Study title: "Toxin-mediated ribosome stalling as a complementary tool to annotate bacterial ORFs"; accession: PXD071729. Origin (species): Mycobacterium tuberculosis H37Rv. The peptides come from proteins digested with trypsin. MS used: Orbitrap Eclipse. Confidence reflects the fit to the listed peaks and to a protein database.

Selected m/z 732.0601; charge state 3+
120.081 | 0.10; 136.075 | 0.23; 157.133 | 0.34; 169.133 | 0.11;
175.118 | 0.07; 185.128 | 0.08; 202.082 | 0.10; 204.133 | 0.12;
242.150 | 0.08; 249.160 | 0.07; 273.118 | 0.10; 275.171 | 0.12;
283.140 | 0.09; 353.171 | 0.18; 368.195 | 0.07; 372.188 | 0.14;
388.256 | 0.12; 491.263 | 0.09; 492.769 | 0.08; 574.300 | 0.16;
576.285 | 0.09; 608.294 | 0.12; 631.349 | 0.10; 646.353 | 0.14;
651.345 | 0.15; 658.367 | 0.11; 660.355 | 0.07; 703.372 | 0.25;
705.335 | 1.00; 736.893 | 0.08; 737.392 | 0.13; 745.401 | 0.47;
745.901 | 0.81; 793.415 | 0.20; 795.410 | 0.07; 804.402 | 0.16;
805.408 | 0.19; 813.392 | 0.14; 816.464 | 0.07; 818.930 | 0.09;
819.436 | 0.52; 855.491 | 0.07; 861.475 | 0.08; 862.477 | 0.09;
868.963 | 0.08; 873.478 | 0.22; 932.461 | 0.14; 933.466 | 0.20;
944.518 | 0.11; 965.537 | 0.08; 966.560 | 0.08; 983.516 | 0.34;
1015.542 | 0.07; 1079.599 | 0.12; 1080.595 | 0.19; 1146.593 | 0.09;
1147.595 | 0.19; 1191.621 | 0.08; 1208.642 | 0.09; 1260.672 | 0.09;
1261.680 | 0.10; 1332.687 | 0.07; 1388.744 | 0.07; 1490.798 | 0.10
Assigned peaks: y2 (204.133) | y7 (646.353) | y8 (703.372) | y9 (816.464) | y10 (873.478) | y11 (944.518) | y12 (1015.542) | b12 (983.516) | b11-CH4SO (862.477)
Best match: GLPGLGGM(ox)LGGGPVAAGLGNAASVGK [good]
Monoisotopic mass: 2193.1576 Da | Error: +0.4 ppm | Intensity explained: 14% | Backbone bonds with an ion: 8 of 25 | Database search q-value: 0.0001 | Protein: PPE family protein PPE26 (PPE26, Q79FK6) | Location: 298-323 | Taxon: Mycobacterium tuberculosis
Likely co-fragmented peptide: FSRPGLPVEYLQVPSASMGR, 3+, precursor 731.05. Ions: y1 (175.118) | b6 (658.367) | y7 (705.335) | y8 (804.402) | y9 (932.461) | b10 (1146.593)